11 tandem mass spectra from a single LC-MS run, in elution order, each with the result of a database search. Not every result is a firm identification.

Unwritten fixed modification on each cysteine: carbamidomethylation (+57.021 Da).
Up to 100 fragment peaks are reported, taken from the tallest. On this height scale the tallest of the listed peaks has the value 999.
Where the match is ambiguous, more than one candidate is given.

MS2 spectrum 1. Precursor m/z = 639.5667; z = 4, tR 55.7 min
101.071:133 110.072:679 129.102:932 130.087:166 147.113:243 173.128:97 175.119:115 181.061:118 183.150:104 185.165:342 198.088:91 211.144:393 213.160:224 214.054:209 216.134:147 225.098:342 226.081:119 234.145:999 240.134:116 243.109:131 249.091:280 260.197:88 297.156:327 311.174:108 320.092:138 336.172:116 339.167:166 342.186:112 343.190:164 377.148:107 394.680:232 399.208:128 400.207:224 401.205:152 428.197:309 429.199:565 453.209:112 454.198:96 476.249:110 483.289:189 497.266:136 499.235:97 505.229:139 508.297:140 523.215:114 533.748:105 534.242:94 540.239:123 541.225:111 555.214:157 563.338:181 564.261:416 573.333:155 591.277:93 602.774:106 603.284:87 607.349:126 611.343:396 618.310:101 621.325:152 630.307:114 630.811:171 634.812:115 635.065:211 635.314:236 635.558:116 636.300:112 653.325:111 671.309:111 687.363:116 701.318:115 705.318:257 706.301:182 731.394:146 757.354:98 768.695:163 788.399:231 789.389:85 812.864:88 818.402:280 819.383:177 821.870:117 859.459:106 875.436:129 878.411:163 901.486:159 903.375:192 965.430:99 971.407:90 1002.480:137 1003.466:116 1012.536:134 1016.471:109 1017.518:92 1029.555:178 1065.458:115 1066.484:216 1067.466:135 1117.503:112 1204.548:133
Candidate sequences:
1. QNLDSIKLEATHSTLDSHSQDSK isolated at M+1, probability 99%
Modified residues: none
Formula: C105H172N32O42
What each peak is:
147.113,y1
234.145,y2
564.261,y5
701.318,y6
394.680,y7++
903.375,y8
1016.471,y9
1117.503,y10
1204.548,y11
602.774,y11++
671.309,y12++
757.354,y14++
505.229,y14+++
821.870,y15++
878.411,y16++
243.109,b2
129.102,y1-H2O
130.087,y1-NH3
216.134,y2-H2O
812.864,y15-H2O++
225.098,b2-H2O
226.081,b2-NH3
339.167,b3-NH3
453.209,b4-H2O
454.198,b4-NH3
540.239,b5-H2O
541.225,b5-NH3
653.325,b6-H2O
875.436,b16-NH3++
101.071,a1
634.812,prec-H2O++++
635.065,prec-NH3++++
110.072,imm H
635.314,prec-NH3++++ isotope

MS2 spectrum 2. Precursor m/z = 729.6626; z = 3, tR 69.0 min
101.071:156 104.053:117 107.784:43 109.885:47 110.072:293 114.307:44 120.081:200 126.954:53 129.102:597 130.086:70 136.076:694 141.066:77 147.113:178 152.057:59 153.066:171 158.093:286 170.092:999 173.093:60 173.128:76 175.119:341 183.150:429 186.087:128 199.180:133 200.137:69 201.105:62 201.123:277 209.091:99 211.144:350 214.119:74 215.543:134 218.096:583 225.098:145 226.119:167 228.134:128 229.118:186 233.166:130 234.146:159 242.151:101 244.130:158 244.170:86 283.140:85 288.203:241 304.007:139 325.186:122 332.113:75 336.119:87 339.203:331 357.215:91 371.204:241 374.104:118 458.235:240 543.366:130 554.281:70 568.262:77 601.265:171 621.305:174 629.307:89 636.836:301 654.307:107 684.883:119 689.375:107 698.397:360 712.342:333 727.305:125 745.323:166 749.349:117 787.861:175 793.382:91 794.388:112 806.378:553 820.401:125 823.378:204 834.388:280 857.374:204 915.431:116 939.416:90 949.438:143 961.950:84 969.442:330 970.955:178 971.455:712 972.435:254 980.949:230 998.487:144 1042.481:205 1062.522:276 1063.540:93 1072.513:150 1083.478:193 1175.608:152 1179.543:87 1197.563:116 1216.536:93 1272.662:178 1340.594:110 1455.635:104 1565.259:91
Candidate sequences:
1. NMPLQM[+15.9949]DGSLNYGQYSHSK isolated at M+1, probability 95%
2. NM[+15.9949]PLQMDGSLNYGQYSHSK isolated at M+1, probability 5%
Modified residues: oxidation on M6
Formula: C92H140N26O32S2
What each peak is, taking the likeliest candidate:
147.113,y1
234.146,y2
371.204,y3
458.235,y4
621.305,y5
749.349,y6
806.378,y7
969.442,y8
1083.478,y9
1455.635,y13
970.955,y17++
129.102,y1-H2O
130.086,y1-NH3
1179.543,y10-NH3
857.374,y15-NH3++
961.950,y17-H2O++
218.096,a2
339.203,int PLQ
601.265,int PLQM[+15.9949]D
101.071,imm Q
104.053,imm M
110.072,imm H
136.076,imm Y
971.455,y17++ isotope

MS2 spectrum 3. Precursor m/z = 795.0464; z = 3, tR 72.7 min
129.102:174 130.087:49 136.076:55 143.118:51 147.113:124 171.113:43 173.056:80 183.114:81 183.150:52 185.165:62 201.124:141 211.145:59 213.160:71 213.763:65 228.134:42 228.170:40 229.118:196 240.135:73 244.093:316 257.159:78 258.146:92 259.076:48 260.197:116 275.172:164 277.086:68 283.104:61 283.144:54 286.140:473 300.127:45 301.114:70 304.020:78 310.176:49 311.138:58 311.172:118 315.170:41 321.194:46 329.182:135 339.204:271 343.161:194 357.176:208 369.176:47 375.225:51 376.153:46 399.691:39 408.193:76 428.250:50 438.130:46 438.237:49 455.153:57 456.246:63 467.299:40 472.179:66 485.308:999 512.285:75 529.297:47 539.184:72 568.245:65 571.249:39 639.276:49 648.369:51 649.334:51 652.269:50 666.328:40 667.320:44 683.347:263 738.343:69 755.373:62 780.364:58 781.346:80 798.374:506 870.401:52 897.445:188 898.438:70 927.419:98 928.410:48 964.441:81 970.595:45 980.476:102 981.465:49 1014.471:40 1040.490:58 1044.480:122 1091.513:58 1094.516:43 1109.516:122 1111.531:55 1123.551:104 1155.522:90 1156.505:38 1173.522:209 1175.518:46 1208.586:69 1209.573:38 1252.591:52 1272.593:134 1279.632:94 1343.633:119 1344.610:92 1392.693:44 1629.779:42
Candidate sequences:
1. IDGAVGNQGDIAVEM[+15.9949]VN[+0.9840]GNHDLK, probability 99%
Modified residues: oxidation on M15 and deamidation on N17
Formula: C98H159N29O38S
What each peak is:
147.113,y1
260.197,y2
375.225,y3
512.285,y4
683.347,y6
798.374,y7
399.691,y7++
897.445,y8
1044.480,y9
1173.522,y10
1272.593,y11
1343.633,y12
964.441,y18++
229.118,b2
286.140,b3
357.176,b4
456.246,b5
755.373,b8
927.419,b10
1040.490,b11
1111.531,b12
129.102,y1-H2O
130.087,y1-NH3
666.328,y6-NH3
780.364,y7-H2O
781.346,y7-NH3
980.476,y9-CH4SO
1109.516,y10-CH4SO
1155.522,y10-H2O
1156.505,y10-NH3
1208.586,y11-CH4SO
1279.632,y12-CH4SO
870.401,y16-NH3++
438.237,b5-H2O
738.343,b8-NH3
1094.516,b12-NH3
201.124,a2
258.146,a3
329.182,a4
428.250,a5
143.118,int AV-CO
171.113,int AV
173.056,int DG
228.134,int GAV
244.093,int DGA
259.076,int EM[+15.9949]-H2O
277.086,int EM[+15.9949]
301.114,int QGD
343.161,int DGAV
376.153,int VEM[+15.9949]

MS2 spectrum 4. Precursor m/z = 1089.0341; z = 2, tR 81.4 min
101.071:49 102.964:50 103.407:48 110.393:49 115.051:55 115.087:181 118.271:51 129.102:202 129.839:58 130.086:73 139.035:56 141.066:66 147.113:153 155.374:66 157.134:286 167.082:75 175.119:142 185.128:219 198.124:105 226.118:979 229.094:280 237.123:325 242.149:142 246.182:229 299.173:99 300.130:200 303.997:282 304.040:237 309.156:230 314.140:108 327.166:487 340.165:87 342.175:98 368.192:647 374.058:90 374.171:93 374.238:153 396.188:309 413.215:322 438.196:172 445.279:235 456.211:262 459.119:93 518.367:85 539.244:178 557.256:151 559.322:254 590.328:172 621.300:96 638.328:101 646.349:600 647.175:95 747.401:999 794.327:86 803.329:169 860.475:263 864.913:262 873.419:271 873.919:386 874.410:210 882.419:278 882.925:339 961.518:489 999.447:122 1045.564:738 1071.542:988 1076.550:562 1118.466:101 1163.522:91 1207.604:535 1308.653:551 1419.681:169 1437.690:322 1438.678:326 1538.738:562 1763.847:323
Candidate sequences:
1. ALGGNPQTETMDTITSNAQVK isolated at M+1, probability 99%
Modified residues: none
Formula: C89H150N26O35S
What each peak is:
147.113,y1
246.182,y2
374.238,y3
445.279,y4
559.322,y5
646.349,y6
747.401,y7
860.475,y8
961.518,y9
1076.550,y10
1207.604,y11
1308.653,y12
1437.690,y13
1538.738,y14
1763.847,y16
882.419,y16++
185.128,b2
242.149,b3
299.173,b4
413.215,b5
638.328,b7
129.102,y1-H2O
130.086,y1-NH3
1419.681,y13-H2O
873.419,y16-H2O++
873.919,y16-NH3++
396.188,b5-NH3
621.300,b7-NH3
157.134,a2
115.051,int GG
198.124,int PQ-CO
226.118,int PQ
229.094,int GGN
309.156,int PQT-H2O
327.166,int PQT
340.165,int NPQ
342.175,int LGGN
456.211,int PQTE
557.256,int PQTET
101.071,imm Q
882.925,y16++ isotope

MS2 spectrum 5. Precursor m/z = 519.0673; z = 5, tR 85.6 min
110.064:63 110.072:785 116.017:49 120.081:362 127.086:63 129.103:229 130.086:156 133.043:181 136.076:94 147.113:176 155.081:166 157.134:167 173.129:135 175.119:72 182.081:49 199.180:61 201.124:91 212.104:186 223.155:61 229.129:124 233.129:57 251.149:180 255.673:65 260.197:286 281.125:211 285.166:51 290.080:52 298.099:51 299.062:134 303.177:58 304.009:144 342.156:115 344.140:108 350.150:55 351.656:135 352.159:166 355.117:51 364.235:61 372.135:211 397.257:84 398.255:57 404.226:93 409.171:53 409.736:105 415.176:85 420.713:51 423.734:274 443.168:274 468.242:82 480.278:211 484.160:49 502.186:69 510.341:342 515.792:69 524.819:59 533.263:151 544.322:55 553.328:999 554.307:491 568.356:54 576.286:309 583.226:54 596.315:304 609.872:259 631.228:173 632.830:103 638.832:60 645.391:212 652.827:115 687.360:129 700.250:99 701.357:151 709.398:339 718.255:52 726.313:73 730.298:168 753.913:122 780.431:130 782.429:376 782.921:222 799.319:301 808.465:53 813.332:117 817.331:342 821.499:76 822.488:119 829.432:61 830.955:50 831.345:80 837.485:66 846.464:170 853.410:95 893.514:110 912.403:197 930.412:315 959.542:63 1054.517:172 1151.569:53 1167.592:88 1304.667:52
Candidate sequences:
1. FGHCEVSLPGGCAIGARPVDLHIK isolated at M+1, probability 99%
Modified residues: only the fixed ones
Formula: C113H180N34O32S2
What each peak is:
147.113,y1
260.197,y2
397.257,y3
510.341,y4
255.673,y4++
821.499,y7
524.819,y9++
553.328,y10++
609.872,y11++
645.391,y12++
753.913,y14++
782.429,y15++
830.955,y16++
554.307,y16+++
342.156,b3
502.186,b4
631.228,b5
730.298,b6
817.331,b7
409.171,b7++
930.412,b8
129.103,y1-H2O
130.086,y1-NH3
544.322,y10-H2O++
799.319,b7-H2O
912.403,b8-H2O
127.086,int PG-CO
155.081,int PG
173.129,int SL-CO
201.124,int SL
212.104,int PGG
223.155,int LH-CO
251.149,int LH
285.166,int GAR
290.080,int CE
298.099,int HC
355.117,int GHC
364.235,int LHI
372.135,int PGGC
443.168,int PGGCA
484.160,int GHCE
110.072,imm H
120.081,imm F
133.043,imm C(cam)

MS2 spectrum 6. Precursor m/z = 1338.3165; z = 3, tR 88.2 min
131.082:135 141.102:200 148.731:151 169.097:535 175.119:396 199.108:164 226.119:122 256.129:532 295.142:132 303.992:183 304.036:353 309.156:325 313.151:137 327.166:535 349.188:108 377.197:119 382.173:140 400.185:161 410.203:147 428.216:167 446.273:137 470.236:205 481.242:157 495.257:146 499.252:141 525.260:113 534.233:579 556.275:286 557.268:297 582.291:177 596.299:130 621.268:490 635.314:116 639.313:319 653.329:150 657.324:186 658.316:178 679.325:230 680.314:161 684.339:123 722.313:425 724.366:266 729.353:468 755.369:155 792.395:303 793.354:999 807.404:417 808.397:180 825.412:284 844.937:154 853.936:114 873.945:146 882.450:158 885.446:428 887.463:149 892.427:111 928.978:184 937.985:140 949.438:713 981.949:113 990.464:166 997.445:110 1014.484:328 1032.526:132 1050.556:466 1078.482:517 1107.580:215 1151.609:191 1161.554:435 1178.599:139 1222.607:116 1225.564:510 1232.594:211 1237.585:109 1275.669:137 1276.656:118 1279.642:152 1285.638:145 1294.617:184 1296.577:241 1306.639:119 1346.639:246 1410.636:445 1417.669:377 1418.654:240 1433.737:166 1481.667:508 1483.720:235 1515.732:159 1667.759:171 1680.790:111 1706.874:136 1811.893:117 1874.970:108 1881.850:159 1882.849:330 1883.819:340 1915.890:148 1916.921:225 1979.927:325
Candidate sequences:
1. SAPAPTQTQTPKPQPTQTATPTNSVANAFEGVATSPM[+15.9949]DR isolated at M+1, probability 55%
2. SAPAPTQTQTPKPQPTQ[+0.9840]TATPTNSVANAFEGVATSPM[+15.9949]DR, probability 35%
3. SAPAPTQTQTPKPQPTQTATPTN[+0.9840]SVANAFEGVATSPM[+15.9949]DR, probability 5%
What each peak is, taking the likeliest candidate:
175.119,y1
534.233,y4
621.268,y5
722.313,y6
793.354,y7
892.427,y8
949.438,y9
1078.482,y10
1225.564,y11
1296.577,y12
1410.636,y13
1481.667,y14
1667.759,y16
1882.849,y18
1979.927,y19
990.464,y19++
256.129,b3
327.166,b4
525.260,b6
653.329,b7
1433.737,b14
470.236,y4-CH4SO
557.268,y5-CH4SO
658.316,y6-CH4SO
729.353,y7-CH4SO
885.446,y9-CH4SO
1014.484,y10-CH4SO
1161.554,y11-CH4SO
1346.639,y13-CH4SO
1417.669,y14-CH4SO
981.949,y19-NH3++
1232.594,y24-H2O++
309.156,b4-H2O
635.314,b7-H2O
596.299,b12-NH3++
807.404,b16-H2O++
131.082,a2
141.102,int AP-CO
169.097,int AP
199.108,int PT
226.119,int PQ
295.142,int PTN-H2O
313.151,int PTN
400.185,int PTNS
428.216,int PTQT
495.257,int PAPTQ
499.252,int PTQTA
556.275,int PTQTQ
657.324,int PTQTQT

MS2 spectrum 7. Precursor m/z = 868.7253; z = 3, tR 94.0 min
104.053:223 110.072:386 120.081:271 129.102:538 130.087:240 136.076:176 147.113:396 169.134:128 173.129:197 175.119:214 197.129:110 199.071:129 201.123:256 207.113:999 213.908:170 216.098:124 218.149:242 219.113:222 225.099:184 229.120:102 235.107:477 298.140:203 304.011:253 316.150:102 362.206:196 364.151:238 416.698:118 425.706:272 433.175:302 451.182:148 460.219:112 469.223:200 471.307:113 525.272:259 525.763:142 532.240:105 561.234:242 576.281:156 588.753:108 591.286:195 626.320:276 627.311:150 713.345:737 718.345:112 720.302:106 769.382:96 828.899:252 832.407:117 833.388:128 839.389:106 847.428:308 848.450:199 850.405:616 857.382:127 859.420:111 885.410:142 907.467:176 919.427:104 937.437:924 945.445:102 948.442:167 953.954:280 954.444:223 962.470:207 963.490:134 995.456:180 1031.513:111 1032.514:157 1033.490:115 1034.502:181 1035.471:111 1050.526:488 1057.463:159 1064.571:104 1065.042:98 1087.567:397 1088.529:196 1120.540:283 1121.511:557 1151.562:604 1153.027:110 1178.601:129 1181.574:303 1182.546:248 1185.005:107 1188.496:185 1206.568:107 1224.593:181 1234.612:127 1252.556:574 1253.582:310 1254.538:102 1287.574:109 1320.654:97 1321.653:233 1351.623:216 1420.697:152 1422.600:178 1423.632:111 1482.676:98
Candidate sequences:
1. SFESVM[+15.9949]HSEAMVAMLSHSTYGSAK isolated at M+1, probability 98%
Modified residues: oxidation on M6
Formula: C110H171N29O38S3
What each peak is:
147.113,y1
218.149,y2
362.206,y4
525.272,y5
626.320,y6
713.345,y7
850.405,y8
425.706,y8++
937.437,y9
469.223,y9++
1050.526,y10
525.763,y10++
1181.574,y11
591.286,y11++
885.410,y17++
953.954,y18++
235.107,b2
364.151,b3
451.182,b4
561.234,b10++
1422.600,b13
129.102,y1-H2O
130.087,y1-NH3
201.123,y2-NH3
832.407,y8-H2O
833.388,y8-NH3
416.698,y8-H2O++
919.427,y9-H2O
460.219,y9-H2O++
1032.514,y10-H2O
1033.490,y10-NH3
945.445,y18-NH3++
433.175,b4-H2O
532.240,b5-H2O
857.382,b8-CH4SO
1057.463,b10-CH4SO
1188.496,b11-CH4SO
1287.574,b12-CH4SO
207.113,a2
216.098,int GSA
225.099,int HS
298.140,int ESV-H2O
316.150,int ESV
104.053,imm M
110.072,imm H
120.081,imm F
136.076,imm Y
1034.502,y10-NH3 isotope

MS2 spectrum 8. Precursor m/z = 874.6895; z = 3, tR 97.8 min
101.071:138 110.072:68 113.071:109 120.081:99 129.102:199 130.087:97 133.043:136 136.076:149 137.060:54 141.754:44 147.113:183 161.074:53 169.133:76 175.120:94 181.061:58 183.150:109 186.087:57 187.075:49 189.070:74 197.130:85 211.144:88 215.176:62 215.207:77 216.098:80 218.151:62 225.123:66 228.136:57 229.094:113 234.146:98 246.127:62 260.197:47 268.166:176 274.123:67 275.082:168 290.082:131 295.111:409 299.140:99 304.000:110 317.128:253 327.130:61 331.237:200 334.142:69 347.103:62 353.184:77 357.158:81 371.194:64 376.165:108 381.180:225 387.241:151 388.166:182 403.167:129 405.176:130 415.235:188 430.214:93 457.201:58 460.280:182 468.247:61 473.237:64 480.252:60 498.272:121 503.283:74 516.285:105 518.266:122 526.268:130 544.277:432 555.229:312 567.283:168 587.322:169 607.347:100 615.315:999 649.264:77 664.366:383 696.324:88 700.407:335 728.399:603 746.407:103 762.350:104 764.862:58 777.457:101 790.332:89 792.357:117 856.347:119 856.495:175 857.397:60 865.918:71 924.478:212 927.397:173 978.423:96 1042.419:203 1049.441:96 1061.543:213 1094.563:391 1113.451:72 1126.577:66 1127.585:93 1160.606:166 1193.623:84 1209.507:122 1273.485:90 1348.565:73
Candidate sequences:
1. GMQLECINCLECADACESVM[+15.9949]SK isolated at M+1, probability 99%
Modified residues: oxidation on M20
Formula: C101H169N29O40S6
What each peak is:
147.113,y1
234.146,y2
381.180,y3
480.252,y4
567.283,y5
696.324,y6
856.347,y7
927.397,y8
1042.419,y9
1113.451,y10
1273.485,y11
189.070,b2
317.128,b3
430.214,b4
1348.565,b11
129.102,y1-H2O
130.087,y1-NH3
503.283,y5-CH4SO
792.357,y7-CH4SO
978.423,y9-CH4SO
161.074,a2
101.071,imm Q
133.043,imm C(cam)

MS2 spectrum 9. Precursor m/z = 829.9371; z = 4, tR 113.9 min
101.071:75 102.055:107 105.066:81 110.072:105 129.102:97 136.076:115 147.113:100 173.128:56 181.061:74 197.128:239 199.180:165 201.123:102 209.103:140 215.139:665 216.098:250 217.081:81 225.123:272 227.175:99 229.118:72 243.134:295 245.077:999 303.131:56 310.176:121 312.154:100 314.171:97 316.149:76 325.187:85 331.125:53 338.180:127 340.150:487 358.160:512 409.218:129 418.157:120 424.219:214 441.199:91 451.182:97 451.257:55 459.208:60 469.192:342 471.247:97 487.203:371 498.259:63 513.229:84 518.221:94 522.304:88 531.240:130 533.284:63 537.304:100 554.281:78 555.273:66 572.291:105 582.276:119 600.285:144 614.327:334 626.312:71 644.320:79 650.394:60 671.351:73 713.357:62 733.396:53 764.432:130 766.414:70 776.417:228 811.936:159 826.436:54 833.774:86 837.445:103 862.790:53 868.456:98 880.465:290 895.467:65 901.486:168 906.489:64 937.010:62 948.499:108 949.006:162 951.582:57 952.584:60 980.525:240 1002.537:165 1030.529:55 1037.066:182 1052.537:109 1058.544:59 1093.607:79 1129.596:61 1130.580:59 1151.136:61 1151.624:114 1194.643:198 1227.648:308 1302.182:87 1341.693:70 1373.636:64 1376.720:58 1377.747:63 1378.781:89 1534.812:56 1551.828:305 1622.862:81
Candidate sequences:
1. ELDEILSQSDIISIHAPLNPQTHNLINYK isolated at M+1, probability 99%
Modified residues: none
Formula: C147H235N39O48
What each peak is:
147.113,y1
310.176,y2
424.219,y3
537.304,y4
764.432,y6
901.486,y7
1002.537,y8
1227.648,y10
614.327,y10++
1341.693,y11
671.351,y11++
1551.828,y13
776.417,y13++
1622.862,y14
811.936,y14++
880.465,y15++
937.010,y16++
980.525,y17++
1037.066,y18++
1093.607,y19++
1194.643,y21++
1302.182,y23++
868.456,y23+++
243.134,b2
358.160,b3
487.203,b4
600.285,b5
129.102,y1-H2O
1534.812,y13-NH3
225.123,b2-H2O
340.150,b3-H2O
469.192,b4-H2O
582.276,b5-H2O
102.055,a1
215.139,a2
459.208,a4
572.291,a5
173.128,int LS-CO
199.180,int IL-CO
201.123,int LS
209.103,int HA
216.098,int SQ
217.081,int DE-CO
227.175,int IL
229.118,int LD
245.077,int DE
303.131,int SQS
316.149,int SDI
325.187,int PLN
331.125,int QSD
338.180,int SIH
409.218,int SIHA
418.157,int SQSD
471.247,int LDEI
101.071,imm Q
110.072,imm H
136.076,imm Y

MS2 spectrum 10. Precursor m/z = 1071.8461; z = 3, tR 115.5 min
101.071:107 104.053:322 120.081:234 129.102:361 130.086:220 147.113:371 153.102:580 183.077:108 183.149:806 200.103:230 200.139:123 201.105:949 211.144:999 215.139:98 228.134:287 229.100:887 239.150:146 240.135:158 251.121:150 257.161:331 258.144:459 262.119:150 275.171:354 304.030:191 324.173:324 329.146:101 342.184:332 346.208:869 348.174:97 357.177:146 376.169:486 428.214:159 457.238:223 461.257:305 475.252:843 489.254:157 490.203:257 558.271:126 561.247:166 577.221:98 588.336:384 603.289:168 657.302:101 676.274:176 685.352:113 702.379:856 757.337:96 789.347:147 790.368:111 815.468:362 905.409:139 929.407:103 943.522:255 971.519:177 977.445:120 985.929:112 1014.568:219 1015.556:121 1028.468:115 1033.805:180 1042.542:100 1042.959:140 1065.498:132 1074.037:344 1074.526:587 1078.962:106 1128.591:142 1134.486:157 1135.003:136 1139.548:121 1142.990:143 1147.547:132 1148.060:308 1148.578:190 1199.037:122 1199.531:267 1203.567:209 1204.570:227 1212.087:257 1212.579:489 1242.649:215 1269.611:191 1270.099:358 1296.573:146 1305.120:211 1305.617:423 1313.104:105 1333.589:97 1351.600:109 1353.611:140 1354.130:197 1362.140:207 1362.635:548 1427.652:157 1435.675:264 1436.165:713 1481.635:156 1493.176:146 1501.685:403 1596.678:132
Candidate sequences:
1. LPMFNADEFPRFPEYDNNAQINIEAQK isolated at M+2, probability 75%
2. LPMFNADEFPRFPEYDN[+0.9840]NAQINIEAQK isolated at M+1, probability 15%
What each peak is, taking the likeliest candidate:
147.113,y1
275.171,y2
346.208,y3
475.252,y4
588.336,y5
702.379,y6
815.468,y7
943.522,y8
1014.568,y9
1128.591,y10
1242.649,y11
1074.037,y18++
1212.087,y20++
1269.611,y21++
1305.120,y22++
1362.140,y23++
1435.675,y24++
211.144,b2
342.184,b3
489.254,b4
603.289,b5
1135.003,b19++
1199.037,b20++
129.102,y1-H2O
130.086,y1-NH3
257.161,y2-H2O
258.144,y2-NH3
457.238,y4-H2O
685.352,y6-NH3
1203.567,y20-NH3++
1353.611,y23-NH3++
324.173,b3-H2O
657.302,b6-NH3
183.149,a2
461.257,a4
1065.498,prec-NH3+++
200.103,int AQ
200.139,int IN-CO
201.105,int PM-CO
228.134,int IN
229.100,int PM
262.119,int FN
329.146,int EAQ
357.177,int NIE
376.169,int PMF
428.214,int NIEA
561.247,int PMFNA
676.274,int PMFNAD
101.071,imm Q
104.053,imm M
120.081,imm F
1199.531,b20++ isotope
1212.579,y20++ isotope
1305.617,y22++ isotope
1362.635,y23++ isotope
1436.165,y24++ isotope

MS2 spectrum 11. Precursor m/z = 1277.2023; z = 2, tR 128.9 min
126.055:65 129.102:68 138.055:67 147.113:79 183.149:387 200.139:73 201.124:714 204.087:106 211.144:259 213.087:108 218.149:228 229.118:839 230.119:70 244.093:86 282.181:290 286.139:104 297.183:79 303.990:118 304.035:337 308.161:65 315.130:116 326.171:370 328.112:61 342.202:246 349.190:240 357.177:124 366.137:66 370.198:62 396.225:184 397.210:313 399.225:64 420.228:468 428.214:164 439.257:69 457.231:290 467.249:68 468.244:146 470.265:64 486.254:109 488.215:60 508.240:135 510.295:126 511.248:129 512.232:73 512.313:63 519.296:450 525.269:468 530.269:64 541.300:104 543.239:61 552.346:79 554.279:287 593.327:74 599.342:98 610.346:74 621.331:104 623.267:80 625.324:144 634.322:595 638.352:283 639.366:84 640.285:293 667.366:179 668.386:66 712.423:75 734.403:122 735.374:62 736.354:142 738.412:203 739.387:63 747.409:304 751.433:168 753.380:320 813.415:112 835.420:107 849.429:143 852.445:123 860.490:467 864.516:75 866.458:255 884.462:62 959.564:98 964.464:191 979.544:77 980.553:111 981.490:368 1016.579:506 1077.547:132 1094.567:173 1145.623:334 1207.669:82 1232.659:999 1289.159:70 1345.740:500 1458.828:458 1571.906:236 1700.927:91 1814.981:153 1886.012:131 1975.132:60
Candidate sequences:
1. DIIDPIANEILLSEGVLIDVAMAK isolated at M+1, probability 99%
Modified residues: none
Formula: C114H194N26O37S
What each peak is:
147.113,y1
218.149,y2
349.190,y3
420.228,y4
519.296,y5
634.322,y6
747.409,y7
860.490,y8
959.564,y9
1016.579,y10
1145.623,y11
1232.659,y12
1345.740,y13
1458.828,y14
1571.906,y15
1814.981,y17
1886.012,y18
229.118,b2
342.202,b3
457.231,b4
554.279,b5
667.366,b6
738.412,b7
852.445,b8
981.490,b9
1094.567,b10
1207.669,b11
129.102,y1-H2O
200.139,y2-H2O
835.420,b8-NH3
964.464,b9-NH3
1077.547,b10-NH3
201.124,a2
639.366,a6
183.149,int PI-CO
211.144,int PI
213.087,int DP
244.093,int NE
282.181,int PIA
286.139,int EGV
315.130,int ANE
326.171,int IDP
357.177,int NEI
396.225,int PIAN
397.210,int DPIA
399.225,int EGVL
428.214,int IANE
439.257,int IIDP
525.269,int PIANE
638.352,int PIANEI

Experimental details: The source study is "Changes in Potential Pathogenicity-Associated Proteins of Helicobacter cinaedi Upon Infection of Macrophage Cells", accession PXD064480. Source organism: Helicobacter cinaedi CCUG 18818 = ATCC BAA-847. The proteins had been digested by trypsin. For these measurements the instrument was Q Exactive HF.